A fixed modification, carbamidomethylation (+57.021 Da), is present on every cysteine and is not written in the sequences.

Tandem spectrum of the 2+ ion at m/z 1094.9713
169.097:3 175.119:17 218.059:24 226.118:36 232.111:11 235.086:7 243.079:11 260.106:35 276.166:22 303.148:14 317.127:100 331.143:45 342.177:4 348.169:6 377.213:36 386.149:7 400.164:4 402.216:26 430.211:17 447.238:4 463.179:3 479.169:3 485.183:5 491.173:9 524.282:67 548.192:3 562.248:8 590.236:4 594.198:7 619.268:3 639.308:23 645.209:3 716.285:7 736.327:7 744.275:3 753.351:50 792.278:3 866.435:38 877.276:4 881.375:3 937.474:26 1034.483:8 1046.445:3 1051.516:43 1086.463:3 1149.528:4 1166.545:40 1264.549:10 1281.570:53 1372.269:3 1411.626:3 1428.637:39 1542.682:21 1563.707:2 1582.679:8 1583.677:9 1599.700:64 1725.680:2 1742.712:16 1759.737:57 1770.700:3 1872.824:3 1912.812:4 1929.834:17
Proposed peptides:
- VCGLCGNFDDNALNDFTTR | confident, 99%
Calculated mass: 2187.9314 Da; Error: -1.5 ppm; Matched intensity: 86%; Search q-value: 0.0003
Explained peaks: 175.119 y1; 276.166 y2; 377.213 y3; 524.282 y4; 639.308 y5; 753.351 y6; 866.435 y7; 937.474 y8; 1051.516 y9; 1166.545 y10; 1281.570 y11; 1428.637 y12; 1542.682 y13; 1599.700 y14; 1759.737 y15; 1872.824 y16; 1929.834 y17; 260.106 b2; 317.127 b3; 430.211 b4; 590.236 b5; 736.327 y6-NH3; 1034.483 y9-NH3; 1264.549 y11-NH3; 1582.679 y14-NH3; 1742.712 y15-NH3; 1912.812 y17-NH3; 744.275 b7-NH3; 232.111 a2; 402.216 a4; 562.248 a5; 1086.463 parent-NH3^2; 218.059 CG internal; 331.143 CGL internal; 479.169 CGNF internal; 491.173 CGLC internal; 1583.677 y14-NH3 iso1

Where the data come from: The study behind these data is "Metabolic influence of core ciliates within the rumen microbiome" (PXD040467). The analysed material came from Bos taurus. Recorded for this sample: material: rumen fluid; extract: SDS lysate, in-gel tryptic digest. The sample was digested using trypsin. The spectra were recorded on Q Exactive HF.